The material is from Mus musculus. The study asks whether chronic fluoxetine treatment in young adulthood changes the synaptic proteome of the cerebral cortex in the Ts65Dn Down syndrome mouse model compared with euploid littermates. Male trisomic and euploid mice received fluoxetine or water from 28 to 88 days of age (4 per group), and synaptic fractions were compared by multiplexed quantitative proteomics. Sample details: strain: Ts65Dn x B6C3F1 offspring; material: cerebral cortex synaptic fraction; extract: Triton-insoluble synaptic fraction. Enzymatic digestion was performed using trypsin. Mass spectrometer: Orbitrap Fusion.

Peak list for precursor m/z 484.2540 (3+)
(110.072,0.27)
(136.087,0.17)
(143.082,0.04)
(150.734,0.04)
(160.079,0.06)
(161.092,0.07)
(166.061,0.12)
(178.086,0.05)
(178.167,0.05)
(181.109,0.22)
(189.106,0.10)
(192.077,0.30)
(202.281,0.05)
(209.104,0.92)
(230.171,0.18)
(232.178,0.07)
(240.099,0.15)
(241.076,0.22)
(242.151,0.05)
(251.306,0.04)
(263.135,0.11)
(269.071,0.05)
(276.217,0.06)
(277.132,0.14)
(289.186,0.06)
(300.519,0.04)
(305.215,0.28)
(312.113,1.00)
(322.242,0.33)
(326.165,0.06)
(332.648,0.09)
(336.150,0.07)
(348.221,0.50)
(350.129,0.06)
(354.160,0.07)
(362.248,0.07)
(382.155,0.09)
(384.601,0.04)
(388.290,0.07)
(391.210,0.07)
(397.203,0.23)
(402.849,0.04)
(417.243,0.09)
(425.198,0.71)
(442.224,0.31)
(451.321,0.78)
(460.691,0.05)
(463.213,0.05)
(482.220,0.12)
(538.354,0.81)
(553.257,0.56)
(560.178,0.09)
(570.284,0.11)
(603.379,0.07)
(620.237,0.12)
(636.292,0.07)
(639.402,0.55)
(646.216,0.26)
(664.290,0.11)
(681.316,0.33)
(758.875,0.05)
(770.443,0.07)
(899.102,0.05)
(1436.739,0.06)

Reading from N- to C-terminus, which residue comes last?
K = lysine.

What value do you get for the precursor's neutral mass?
In daltons, 1449.740, from (m/z − 1.00728) × 3.

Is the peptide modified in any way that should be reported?
Yes. On the peptide: a TMTpro tag on K10.

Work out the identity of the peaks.
ion	m/z
y1 +K[TMTpro]	451.321
y2 +S	538.354
y3 +T	639.402
y4 +M	770.443
b2 +AH	209.104
b3 +C	312.113
b4 +I	425.198
b5 +Q	553.257
b5²⁺	277.132
b6 +Q	681.316
b6-NH3	664.290
b6-NH3²⁺	332.648
a2	181.109
a4	397.203
internal HC	241.076
internal IQ	242.151
internal HCI	354.160
internal HCIQ	482.220
immonium H	110.072
whole tag	305.215

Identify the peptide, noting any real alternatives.
AHCIQQMTSK[TMTpro] 99%

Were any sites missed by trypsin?
No missed cleavages.

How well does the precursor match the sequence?
Calculation gives m/z 484.2537, hence an error of +0.6 ppm.